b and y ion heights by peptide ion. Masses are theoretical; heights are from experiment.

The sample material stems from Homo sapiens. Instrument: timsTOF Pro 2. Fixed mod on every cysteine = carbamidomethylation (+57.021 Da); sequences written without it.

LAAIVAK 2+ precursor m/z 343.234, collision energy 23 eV
{218.150, 1666} y2; {256.166, 986} b3; {317.218, 1309} y3; {369.250, 914} b4; {430.302, 1542} y4; {501.340, 4678} y5; {572.377, 10000} y6

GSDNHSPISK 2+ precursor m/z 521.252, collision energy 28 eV
{234.145, 6631} y2; {347.229, 4421} y3; {374.131, 5894} b4; {444.282, 5474} y4; {511.190, 5684} b5; {531.314, 6421} y5; {598.222, 10000} b6; {668.373, 3684} y6; {695.274, 7896} b7; {782.416, 6313} y7;
{808.358, 7686} b8; {895.390, 2632} b9; {897.442, 3999} y8

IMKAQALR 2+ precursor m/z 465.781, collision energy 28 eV
{359.240, 1003} y3; {373.227, 1810} b3; {444.264, 1282} b4; {487.299, 5234} y4; {558.336, 5347} y5; {643.360, 334} b6; {686.431, 10000} y6; {756.444, 1170} b7; {817.471, 2534} y7

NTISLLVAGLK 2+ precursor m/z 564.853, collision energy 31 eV
{216.098, 1912} b2; {317.218, 1555} y3; {329.182, 1555} b3; {388.255, 1261} y4; {416.214, 1282} b4; {487.324, 2437} y5; {600.408, 3635} y6; {713.492, 3530} y7; {800.524, 10000} y8; {913.608, 5254} y9;
{982.593, 441} b10; {1014.656, 883} y10

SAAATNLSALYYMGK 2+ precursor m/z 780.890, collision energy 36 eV
{230.114, 5576} b3; {301.151, 6196} b4; {402.198, 5132} b5; {498.238, 2920} y4; {516.241, 5488} b6; {629.325, 10000} b7; {661.301, 5308} y5; {716.357, 3716} b8; {774.385, 4514} y6; {845.423, 3274} y7;
{900.479, 1770} b10; {932.455, 4956} y8; {1045.539, 3806} y9; {1063.542, 885} b11; {1159.582, 3452} y10; {1226.605, 1239} b12; {1260.629, 974} y11; {1331.666, 1947} y12; {1414.667, 3008} b14

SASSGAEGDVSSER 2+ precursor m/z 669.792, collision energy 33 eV
{246.108, 1378} b3; {333.140, 2257} b4; {390.162, 1639} b5; {391.194, 1615} y3; {461.199, 1663} b6; {478.226, 2423} y4; {577.294, 3992} y5; {590.242, 689} b7; {647.263, 1021} b8; {692.321, 1164} y6;
{749.342, 10000} y7; {762.290, 1212} b9; {861.358, 333} b10; {878.385, 5962} y8; {948.391, 1733} b11; {949.422, 5083} y9; {1006.444, 3872} y10; {1093.476, 4275} y11; {1180.508, 1259} y12

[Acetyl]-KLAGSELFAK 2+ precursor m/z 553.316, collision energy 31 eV
{218.150, 4412} y2; {355.234, 6372} b3; {365.218, 7256} y3; {478.302, 5688} y4; {499.287, 5195} b5; {628.330, 6763} b6; {741.414, 10000} b7; {822.436, 4216} y8; {888.483, 8530} b8; {959.520, 1569} b9

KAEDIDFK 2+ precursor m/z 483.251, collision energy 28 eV
{294.181, 7285} y2; {329.182, 2429} b3; {409.208, 5630} y3; {444.209, 4736} b4; {522.292, 2186} y4; {557.293, 1660} b5; {637.319, 2712} y5; {672.320, 8784} b6; {766.362, 3442} y6; {819.388, 2671} b7;
{837.399, 10000} y7